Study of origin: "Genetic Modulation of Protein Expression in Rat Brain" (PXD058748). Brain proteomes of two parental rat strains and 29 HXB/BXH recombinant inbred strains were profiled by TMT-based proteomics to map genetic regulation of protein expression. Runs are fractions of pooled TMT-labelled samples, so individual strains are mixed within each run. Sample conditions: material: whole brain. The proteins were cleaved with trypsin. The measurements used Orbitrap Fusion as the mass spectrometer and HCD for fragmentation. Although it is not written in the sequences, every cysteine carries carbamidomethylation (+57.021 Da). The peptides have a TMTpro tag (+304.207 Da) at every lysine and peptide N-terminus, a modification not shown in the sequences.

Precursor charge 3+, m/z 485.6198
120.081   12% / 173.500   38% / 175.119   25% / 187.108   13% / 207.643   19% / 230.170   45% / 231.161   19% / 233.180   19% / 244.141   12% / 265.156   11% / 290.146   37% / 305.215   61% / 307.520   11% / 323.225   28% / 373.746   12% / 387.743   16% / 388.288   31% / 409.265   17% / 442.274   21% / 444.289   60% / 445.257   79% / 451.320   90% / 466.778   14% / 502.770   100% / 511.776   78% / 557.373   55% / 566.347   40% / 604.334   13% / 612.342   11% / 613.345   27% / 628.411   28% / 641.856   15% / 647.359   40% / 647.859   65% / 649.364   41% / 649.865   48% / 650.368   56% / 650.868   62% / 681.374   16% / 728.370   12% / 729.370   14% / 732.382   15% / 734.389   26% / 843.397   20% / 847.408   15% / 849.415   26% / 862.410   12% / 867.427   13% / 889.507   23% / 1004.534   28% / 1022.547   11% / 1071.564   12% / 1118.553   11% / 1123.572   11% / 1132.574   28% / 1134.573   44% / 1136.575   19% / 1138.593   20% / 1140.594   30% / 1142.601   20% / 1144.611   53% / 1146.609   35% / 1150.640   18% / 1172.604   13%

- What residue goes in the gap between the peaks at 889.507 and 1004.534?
  With a residue mass of 115.027, aspartate (D) matches the gap of 115.027.

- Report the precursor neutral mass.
  By the relation M = (m/z − 1.00728) × 3, M is 1453.838 Da.

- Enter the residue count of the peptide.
  Number of residues: 7.

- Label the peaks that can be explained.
  231.161,b1++
305.215,intact tag
323.225,b3++
387.743,b4++
445.257,b5++
451.320,y1+
502.770,b6++
557.373,b2-NH3+
566.347,y2+
628.411,b3-NH3+
681.374,y3+
889.507,b5+
1004.534,b6+

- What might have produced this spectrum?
  RLAEDDK (confidence 0.98)

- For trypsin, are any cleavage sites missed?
  1, namely after R1.

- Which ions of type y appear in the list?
  y1, y2 and y3.